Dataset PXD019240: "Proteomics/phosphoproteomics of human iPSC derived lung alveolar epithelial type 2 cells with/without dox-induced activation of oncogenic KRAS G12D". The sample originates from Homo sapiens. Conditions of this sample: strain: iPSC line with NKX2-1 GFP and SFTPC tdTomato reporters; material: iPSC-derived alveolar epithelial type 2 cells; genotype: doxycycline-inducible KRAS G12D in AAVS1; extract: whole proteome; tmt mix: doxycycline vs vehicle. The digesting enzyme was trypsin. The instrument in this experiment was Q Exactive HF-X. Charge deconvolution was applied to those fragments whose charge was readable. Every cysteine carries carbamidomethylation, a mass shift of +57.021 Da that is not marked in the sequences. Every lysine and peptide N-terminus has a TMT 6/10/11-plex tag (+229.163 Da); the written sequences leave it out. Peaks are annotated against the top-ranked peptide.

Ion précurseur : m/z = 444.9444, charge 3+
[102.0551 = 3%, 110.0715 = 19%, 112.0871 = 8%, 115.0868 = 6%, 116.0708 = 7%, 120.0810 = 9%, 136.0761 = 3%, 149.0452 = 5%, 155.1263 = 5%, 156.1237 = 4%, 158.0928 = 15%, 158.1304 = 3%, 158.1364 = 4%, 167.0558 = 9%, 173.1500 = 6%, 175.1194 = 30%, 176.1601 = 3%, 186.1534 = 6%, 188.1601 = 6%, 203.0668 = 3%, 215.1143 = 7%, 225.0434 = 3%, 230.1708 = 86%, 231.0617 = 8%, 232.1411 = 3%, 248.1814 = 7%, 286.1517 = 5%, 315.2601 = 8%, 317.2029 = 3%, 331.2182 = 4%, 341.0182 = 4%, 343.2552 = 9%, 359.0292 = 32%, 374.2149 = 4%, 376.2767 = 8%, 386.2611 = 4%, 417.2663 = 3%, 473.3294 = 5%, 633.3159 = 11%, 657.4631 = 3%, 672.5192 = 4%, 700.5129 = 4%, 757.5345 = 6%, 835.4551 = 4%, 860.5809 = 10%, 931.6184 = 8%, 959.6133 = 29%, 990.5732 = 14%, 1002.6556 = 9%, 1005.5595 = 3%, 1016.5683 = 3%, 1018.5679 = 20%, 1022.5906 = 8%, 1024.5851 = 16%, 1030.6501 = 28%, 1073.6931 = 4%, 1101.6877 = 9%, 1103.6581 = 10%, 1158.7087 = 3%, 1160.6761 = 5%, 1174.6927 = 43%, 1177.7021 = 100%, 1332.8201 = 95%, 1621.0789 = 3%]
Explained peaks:
175.1194 y1
232.1411 y2
374.2149 y4
633.3159 y7
990.5732 y8
343.2552 b1
700.5129 b2
757.5345 b3
959.6133 b5
1030.6501 b6
1101.6877 b7
1158.7087 b8
158.0928 y1-NH3
215.1143 y2-NH3
286.1517 y3-NH3
315.2601 a1
672.5192 a2
931.6184 a5
1002.6556 a6
1073.6931 a7
1332.8201 precursor
112.0871 imm(R-NH3)
230.1708 cleaved tag
ID: LKGMAAAGR, very strong, 99%
PTMs: only the fixed ones
Elemental formula: C52[13C]8H107N15[15N]2O14S
Explained intensity: 49%
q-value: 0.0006
From protein: Disabled homolog 2 (DAB2, P98082)
Location: 76-84
Measured neutral mass: 1331.811 Da
Residues whose order the peaks leave open: M4-A5